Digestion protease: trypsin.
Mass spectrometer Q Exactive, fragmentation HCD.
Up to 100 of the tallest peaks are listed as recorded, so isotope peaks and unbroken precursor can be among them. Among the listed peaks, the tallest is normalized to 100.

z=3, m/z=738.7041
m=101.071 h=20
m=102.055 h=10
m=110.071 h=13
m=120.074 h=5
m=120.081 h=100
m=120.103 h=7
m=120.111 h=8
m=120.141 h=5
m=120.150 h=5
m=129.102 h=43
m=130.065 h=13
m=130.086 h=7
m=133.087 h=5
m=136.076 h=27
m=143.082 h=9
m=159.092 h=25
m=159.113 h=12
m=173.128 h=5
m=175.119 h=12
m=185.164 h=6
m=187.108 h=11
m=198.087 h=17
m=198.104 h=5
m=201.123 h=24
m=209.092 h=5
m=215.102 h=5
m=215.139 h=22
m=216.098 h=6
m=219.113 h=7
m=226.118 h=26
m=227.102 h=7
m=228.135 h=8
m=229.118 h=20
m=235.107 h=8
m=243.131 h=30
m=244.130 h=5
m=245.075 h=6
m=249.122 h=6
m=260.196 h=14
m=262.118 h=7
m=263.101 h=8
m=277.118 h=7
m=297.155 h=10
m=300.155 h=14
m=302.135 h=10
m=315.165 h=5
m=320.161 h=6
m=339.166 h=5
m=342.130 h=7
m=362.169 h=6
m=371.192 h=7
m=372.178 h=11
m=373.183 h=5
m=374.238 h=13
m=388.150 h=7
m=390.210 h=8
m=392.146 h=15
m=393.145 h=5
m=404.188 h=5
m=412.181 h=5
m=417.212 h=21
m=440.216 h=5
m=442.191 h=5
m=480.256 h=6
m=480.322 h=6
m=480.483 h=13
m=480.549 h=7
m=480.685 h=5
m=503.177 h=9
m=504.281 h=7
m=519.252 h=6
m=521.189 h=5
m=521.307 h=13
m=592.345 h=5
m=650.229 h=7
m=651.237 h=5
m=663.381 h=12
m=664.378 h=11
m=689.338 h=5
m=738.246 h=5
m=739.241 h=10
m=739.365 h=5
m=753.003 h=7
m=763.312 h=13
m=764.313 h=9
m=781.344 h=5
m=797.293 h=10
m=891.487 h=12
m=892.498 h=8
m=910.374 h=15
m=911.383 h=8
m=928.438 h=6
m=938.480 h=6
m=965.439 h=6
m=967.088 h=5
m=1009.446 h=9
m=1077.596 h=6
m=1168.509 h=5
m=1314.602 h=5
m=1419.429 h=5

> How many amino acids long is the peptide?
Number of residues: 19.

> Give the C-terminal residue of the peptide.
Leucine or isoleucine, i.e. L/I.

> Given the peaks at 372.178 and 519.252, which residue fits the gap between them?
Peak-to-peak difference 147.074; matches phenylalanine (F), residue mass 147.068.

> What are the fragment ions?
| m/z | ion |
|---|---|
| 260.196 | y_2 |
| 374.238 | y_3 |
| 521.307 | y_4 |
| 592.345 | y_5 |
| 663.381 | y_6 |
| 891.487 | y_8 |
| 1077.596 | y_10 |
| 243.131 | b_2 |
| 372.178 | b_3 |
| 519.252 | b_4 |
| 763.312 | b_6 |
| 910.374 | b_7 |
| 1009.446 | b_8 |
| 504.281 | y_4-NH3 |
| 215.139 | a_2 |
| 297.155 | internal VQS-H2O |
| 300.155 | internal DIA |
| 302.135 | internal SVD |
| 315.165 | internal VQS |
| 362.169 | internal DFV |
| 371.192 | internal DIAA |
| 390.210 | internal FNK |
| 392.146 | internal FED |
| 404.188 | internal AAFN |
| 521.189 | internal EFED |
| 101.071 | imm(Q) |
| 102.055 | imm(E) |
| 120.081 | imm(F) |
| 373.183 | b_3 isotope |
| 764.313 | b_6 isotope |
| 892.498 | y_8 isotope |
| 911.383 | b_7 isotope |

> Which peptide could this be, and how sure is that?
#1 IEEFEDFVQSVDIAAFNKI [99%]

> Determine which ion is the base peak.
The m/z 120.081 peak is imm(F), meaning the immonium ion of phenylalanine.

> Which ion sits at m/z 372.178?
m/z: 372.178 | Ion: b_3 | Description: the first 3 residues (IEE), charge 1+

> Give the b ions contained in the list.
b2, b3, b4, b6, b7 and b8.